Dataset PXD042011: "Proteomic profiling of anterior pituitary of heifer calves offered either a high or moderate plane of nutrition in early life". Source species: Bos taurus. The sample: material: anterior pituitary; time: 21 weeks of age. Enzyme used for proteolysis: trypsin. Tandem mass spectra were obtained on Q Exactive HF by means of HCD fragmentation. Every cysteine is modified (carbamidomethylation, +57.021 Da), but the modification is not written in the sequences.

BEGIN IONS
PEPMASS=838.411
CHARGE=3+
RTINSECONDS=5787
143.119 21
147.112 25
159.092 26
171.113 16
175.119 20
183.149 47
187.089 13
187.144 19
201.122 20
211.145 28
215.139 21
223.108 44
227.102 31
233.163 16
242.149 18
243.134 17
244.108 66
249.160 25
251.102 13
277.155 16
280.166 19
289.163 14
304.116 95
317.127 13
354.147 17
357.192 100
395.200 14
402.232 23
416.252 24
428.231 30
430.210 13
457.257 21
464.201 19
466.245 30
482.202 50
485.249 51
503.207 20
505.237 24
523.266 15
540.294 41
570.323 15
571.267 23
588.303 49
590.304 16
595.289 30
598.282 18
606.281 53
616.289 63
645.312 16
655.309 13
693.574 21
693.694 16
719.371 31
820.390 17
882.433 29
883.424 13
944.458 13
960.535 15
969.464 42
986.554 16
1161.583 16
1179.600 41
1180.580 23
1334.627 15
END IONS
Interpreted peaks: 175.119 is y1 +R, 289.163 is y2 +N, 505.237 is y4 +SE, 606.281 is y5 +T, 719.371 is y6 +L, 882.433 is y7 +Y, 969.464 is y8 +S, 1179.600 is y10 +PL, 590.304 is y10^2, 277.155 is b2 +YI, 1334.627 is b12, 1161.583 is y10-H2O, 249.160 is a2
Candidate sequences:
1. YILSDNSPAPEFPLSYLTSENR | 90%
Elemental formula: C113H169N27O38
Calculated monoisotopic mass: 2512.2122 Da
Backbone bonds with an ion: 9 of 21
Taxon: Bos taurus
Measured neutral mass: 2512.211 Da
Stretches of unproven order: Y1-I2, L3-F12, P13-L14, S19-E20